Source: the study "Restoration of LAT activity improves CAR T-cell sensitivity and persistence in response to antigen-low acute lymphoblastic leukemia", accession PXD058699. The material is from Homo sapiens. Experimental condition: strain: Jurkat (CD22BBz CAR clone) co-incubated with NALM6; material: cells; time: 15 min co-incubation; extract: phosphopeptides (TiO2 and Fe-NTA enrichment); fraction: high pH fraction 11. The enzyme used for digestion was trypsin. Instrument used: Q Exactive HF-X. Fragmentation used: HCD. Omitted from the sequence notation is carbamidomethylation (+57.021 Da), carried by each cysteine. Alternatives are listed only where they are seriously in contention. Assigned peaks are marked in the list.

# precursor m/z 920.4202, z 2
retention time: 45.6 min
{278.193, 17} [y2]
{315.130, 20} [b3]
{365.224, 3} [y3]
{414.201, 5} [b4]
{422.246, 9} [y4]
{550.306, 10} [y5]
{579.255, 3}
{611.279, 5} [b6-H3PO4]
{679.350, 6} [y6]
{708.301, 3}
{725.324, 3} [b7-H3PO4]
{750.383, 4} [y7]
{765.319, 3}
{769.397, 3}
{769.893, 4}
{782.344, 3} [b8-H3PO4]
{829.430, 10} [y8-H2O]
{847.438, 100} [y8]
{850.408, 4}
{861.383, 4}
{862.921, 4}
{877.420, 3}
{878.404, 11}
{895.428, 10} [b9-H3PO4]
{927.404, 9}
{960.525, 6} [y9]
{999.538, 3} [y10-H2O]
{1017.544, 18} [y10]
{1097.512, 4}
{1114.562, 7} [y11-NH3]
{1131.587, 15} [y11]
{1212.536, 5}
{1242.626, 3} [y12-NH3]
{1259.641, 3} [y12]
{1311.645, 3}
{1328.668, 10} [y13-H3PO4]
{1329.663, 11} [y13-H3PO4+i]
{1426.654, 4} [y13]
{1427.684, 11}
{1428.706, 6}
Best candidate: GEQVS[Phospho]QNGLPAEQGSPR[Label:13C(6)]
P(correct): 0.99
Modified residues: phosphorylation on S5 and a heavy SILAC label on R17; Molecular formula: C65[13C]6H117N24O31P; Share of listed intensity explained: 78%; Backbone bonds with an ion: 13 of 16; Protein's organism: Homo sapiens; Measured neutral mass: 1838.826 Da; Residues the ladder does not order: G1-Q3, P16-R17